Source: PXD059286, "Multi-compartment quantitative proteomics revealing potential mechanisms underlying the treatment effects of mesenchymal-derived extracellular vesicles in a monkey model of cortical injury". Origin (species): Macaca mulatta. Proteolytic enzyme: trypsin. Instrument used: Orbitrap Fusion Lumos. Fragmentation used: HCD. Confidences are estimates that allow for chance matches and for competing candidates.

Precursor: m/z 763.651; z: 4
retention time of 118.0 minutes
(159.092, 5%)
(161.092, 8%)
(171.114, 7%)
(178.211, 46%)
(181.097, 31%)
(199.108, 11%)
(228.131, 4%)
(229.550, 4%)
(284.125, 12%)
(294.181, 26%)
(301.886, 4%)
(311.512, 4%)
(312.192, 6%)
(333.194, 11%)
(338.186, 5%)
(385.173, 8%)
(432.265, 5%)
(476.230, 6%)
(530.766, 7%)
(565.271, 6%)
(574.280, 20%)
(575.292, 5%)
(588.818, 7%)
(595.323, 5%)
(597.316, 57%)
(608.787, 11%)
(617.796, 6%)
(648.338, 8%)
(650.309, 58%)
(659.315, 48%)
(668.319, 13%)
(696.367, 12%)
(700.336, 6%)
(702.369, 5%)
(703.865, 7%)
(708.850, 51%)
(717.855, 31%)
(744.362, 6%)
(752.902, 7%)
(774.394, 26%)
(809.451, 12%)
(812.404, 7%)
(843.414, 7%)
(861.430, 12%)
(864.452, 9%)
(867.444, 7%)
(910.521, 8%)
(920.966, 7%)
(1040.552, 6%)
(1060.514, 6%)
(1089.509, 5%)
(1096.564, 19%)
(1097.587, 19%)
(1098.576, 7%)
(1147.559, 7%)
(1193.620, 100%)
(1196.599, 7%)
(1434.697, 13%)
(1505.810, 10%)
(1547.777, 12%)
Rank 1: SIHAHGVQTESSTVIPTLPGETLTYVWK
P(correct): 99%
Share of listed intensity explained: 71% | Cleavages seen: 16 of 27 | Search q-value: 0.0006 | Measured neutral mass: 3050.575 Da | Order not fixed by the main ion series: S1-H3, A4-V7, Q8-E10, P16-L18, G20-E21, W27-K28
Fragment ions:
159.092 Imm-W
171.114 int. PT-CO
181.097 int. PT-H2O
199.108 int. PT
284.125 int. PGE
294.181 int. IPT-H2O
312.192 int. IPT
333.194 y2
338.186 b3
385.173 int. PGET
432.265 y3
530.766 b10 2+
565.271 b11-H2O 2+
574.280 b11 2+
595.323 y4
597.316 y10 2+
608.787 b12-H2O 2+
617.796 b12 2+
659.315 b13-H2O 2+
668.319 b13 2+
696.367 y5
702.369 b7
708.850 b14-H2O 2+
717.855 b14 2+
752.902 y13 2+
774.394 b15 2+
809.451 y6
812.404 b8-H2O
864.452 b17-H2O 2+
910.521 y7
920.966 b18-H2O 2+
1060.514 b10
1096.564 y9
1147.559 b11
1193.620 y10
1434.697 b14
1547.777 b15